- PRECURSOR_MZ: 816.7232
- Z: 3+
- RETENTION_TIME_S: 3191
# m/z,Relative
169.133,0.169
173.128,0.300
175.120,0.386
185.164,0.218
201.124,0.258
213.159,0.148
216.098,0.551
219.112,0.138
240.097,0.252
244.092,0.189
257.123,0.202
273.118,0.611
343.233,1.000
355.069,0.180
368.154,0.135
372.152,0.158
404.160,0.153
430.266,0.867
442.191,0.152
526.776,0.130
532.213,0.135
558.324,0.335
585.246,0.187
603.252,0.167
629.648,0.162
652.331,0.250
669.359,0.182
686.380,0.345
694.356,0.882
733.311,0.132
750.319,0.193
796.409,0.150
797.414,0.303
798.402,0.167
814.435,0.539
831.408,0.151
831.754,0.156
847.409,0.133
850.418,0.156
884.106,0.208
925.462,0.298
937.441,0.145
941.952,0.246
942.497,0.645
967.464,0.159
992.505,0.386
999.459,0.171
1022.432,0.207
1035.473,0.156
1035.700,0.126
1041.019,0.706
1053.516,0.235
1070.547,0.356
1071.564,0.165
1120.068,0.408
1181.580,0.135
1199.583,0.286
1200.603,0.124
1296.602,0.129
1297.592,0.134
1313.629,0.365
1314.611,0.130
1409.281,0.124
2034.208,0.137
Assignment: TNGMQAFSQGLNEQQQQQSPVK
Match probability: 99%
Modified residues: none
Molecular formula: C101H162N32O37S
Monoisotopic mass: 2447.1499 Da
Error: -0.9 ppm
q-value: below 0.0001
Species: Homo sapiens
Measured neutral mass: 2447.148 Da
Residues the ladder does not order: T1-N2, S8-G10, P20-K22
Peak labels: 216.10 is b2+; 219.11 is internal-AF; 244.09 is internal-NE; 257.12 is internal-QQ; 273.12 is b3+; 343.23 is y3+; 372.15 is internal-NEQ; 404.16 is b4+; 430.27 is y4+; 526.78 is y9-H2O++; 532.21 is b5+; 558.32 is y5+; 585.25 is b6-H2O+; 603.25 is b6+; 669.36 is y6-NH3+; 686.38 is y6+; 733.31 is b7-NH3+; 750.32 is b7+; 797.41 is y7-NH3+; 814.44 is y7+; 925.46 is y8-NH3+; 942.50 is y8+; 1022.43 is b10+; 1053.52 is y9-NH3+; 1070.55 is y9+; 1181.58 is y10-H2O+; 1199.58 is y10+; 1296.60 is y11-NH3+; 1313.63 is y11+

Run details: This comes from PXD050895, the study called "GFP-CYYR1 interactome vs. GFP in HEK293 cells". Species sampled: Homo sapiens. The sample: strain: HEK293; material: cell lysate; extract: GFP-Trap affinity pull-down. Protease: trypsin. Acquisition: HCD on Q Exactive HF-X.